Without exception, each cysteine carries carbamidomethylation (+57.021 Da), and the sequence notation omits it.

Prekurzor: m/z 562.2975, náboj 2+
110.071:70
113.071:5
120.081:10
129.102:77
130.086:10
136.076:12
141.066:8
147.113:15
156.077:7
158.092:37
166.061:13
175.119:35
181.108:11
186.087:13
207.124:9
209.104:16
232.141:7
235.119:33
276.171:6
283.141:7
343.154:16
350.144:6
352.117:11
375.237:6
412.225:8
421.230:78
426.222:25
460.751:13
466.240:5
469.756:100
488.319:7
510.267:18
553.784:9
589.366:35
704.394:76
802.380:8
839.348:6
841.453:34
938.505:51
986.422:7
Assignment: NAPHDTLVTR
Estimated confidence: high, 99%
Calculated mass: 1122.5782 Da | Bonds covered: 7 of 9 | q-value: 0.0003 | Order not fixed by the main ion series: N1-A2, V8-T9
Matched peaks:
110.071,immonium H
158.092,a_2
175.119,y_1
186.087,b_2
207.124,internal-PH-CO
235.119,internal-PH
283.141,b_3
350.144,internal-PHD
375.237,y_3
412.225,y_7-H2O²⁺
421.230,y_7²⁺
460.751,y_8-H2O²⁺
466.240,b_9-H2O²⁺
469.756,y_8²⁺
488.319,y_4
553.784,parent-NH3²⁺
589.366,y_5
704.394,y_6
841.453,y_7
938.505,y_8

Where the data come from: Enzyme: trypsin. Mass spectrometer: Orbitrap Exploris 480. Fragmentation method: HCD.